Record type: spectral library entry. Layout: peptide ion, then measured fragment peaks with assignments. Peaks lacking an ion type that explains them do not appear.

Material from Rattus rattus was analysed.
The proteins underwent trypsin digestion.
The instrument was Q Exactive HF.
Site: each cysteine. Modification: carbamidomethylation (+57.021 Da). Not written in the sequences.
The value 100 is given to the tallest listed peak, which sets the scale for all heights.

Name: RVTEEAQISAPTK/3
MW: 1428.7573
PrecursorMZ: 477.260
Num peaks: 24
101.07 27 Imm-Q
102.06 34 Imm-E
129.10 40 y1-H2O
130.09 17 y1-NH3
147.11 27 y1
171.11 17 internal-PT-CO
199.11 16 internal-PT
200.10 12 internal-AQ
248.16 28 y2
327.20 22 y3-H2O
345.21 98 y3
357.22 10 b3
416.25 24 y4
458.27 12 a4
486.27 41 b4
503.28 41 y5
587.31 28 a5
597.30 9 b5-H2O
615.31 100 b5
616.37 18 y6
658.35 20 a6
686.34 26 b6
727.39 15 y7-NH3
814.41 36 b7
Certainty: 0.99

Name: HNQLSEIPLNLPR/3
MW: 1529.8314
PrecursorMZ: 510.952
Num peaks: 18
110.07 58 Imm-H
175.12 32 y1
183.15 62 internal-IP-CO
211.14 24 internal-IP
228.13 16 internal-LN
252.11 30 b2
255.15 48 y2-NH3
272.17 28 y2
281.64 23 b5-H2O++
325.19 49 internal-PLN
362.16 38 b3-H2O
380.17 44 b3
482.27 15 y4-NH3
493.25 35 b4
499.30 54 y4
612.38 55 y5
691.30 19 b6-H2O
709.43 100 y6
Certainty: 0.99

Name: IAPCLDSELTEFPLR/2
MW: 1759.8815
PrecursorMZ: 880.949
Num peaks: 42
133.04 12 Imm-C(cam)
141.10 3 internal-AP-CO
157.13 10 a2
158.09 1 y1-NH3
169.10 1 internal-AP
175.12 22 y1
183.15 5 internal-PL-CO
185.13 5 b2
211.14 4 internal-PL
230.10 53 internal-PC-CO
245.13 1 internal-FP
246.13 23 internal-CL-CO
258.09 100 internal-PC
271.18 2 y2-NH3
274.12 11 internal-CL
288.20 2 y2
329.13 6 internal-APC
332.11 2 internal-DSE
368.23 19 y3-NH3
371.18 17 internal-PCL
385.26 27 y3
389.15 14 internal-CLD
442.21 2 b4
445.19 2 internal-LDSE
486.20 27 internal-PCLD
515.30 4 y4-NH3
532.32 40 y4
573.23 2 internal-PCLDS
661.37 9 y5
702.28 3 internal-PCLDSE
762.41 27 y6
788.89 6 y13++
875.50 29 y7
1004.54 14 y8
1073.57 3 y9-H2O
1091.57 53 y9
1188.59 4 y10-H2O
1206.60 53 y10
1301.68 3 y11-H2O
1319.68 47 y11
1479.72 25 y12
1576.77 11 y13
Certainty: 0.99